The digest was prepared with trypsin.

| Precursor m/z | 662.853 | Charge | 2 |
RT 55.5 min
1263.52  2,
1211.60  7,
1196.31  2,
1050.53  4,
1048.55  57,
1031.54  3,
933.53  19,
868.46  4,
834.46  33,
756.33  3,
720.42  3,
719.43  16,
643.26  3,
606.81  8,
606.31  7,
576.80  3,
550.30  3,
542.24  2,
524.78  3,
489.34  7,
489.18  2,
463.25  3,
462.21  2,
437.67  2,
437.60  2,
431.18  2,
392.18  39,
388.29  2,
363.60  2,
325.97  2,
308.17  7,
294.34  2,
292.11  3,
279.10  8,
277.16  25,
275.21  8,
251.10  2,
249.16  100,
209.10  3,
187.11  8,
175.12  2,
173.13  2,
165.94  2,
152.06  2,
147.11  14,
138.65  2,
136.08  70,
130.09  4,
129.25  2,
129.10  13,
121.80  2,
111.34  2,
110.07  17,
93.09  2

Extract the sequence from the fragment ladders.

Taking the precursor at m/z 662.853 with its charge of 2+, we get a neutral mass of 1323.691 Da.

y ladder (C-terminus first), start = water + proton (19.018):
y1 147.11: +128.09 = K
y2 275.21: +128.10 = K
y3 388.29: +113.08 = L/I
y4 489.34: +101.05 = T
y6 719.43: +230.09 = a gap consistent with E + T, or M + V
y7 834.46: +115.03 = D
y8 933.53: +99.07 = V
y9 1048.55: +115.02 = D
y10 1211.60: +163.05 = Y
Going from the last y ion to the whole peptide (MH+): 113.10 = L/I

Take a proton (1.007) as the start and read the b series from the N-terminus:
b2 277.16: +276.15 = a gap consistent with L/I + Y
b3 392.18: +115.02 = D

Reading, N- to C-terminus: LYDVD[gap 230.09]TLKK (unresolved stretches are given as masses). Mass does not tell L from I, so L stands for either.

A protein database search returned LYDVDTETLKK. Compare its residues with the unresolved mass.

Gap 230.09 -> TE (230.090)
Total: 1323.692 Da calculated, 1323.691 Da from the precursor.

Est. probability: 99%
Fragment ions:
y(1)-18	129.10
y(1)-17	130.09
Y immonium	136.08
y(1)	147.11
a(2)	249.16
internal-YD-28	251.10
y(2)	275.21
b(2)	277.16
internal-YD	279.10
y(3)	388.29
b(3)	392.18
internal-DVDT	431.18
y(4)	489.34
y(9)^2	524.78
y(10)^2	606.31
y(10)^2 M+1	606.81
y(6)	719.43
y(7)	834.46
y(8)	933.53
y(9)-17	1031.54
y(9)	1048.55
y(10)	1211.60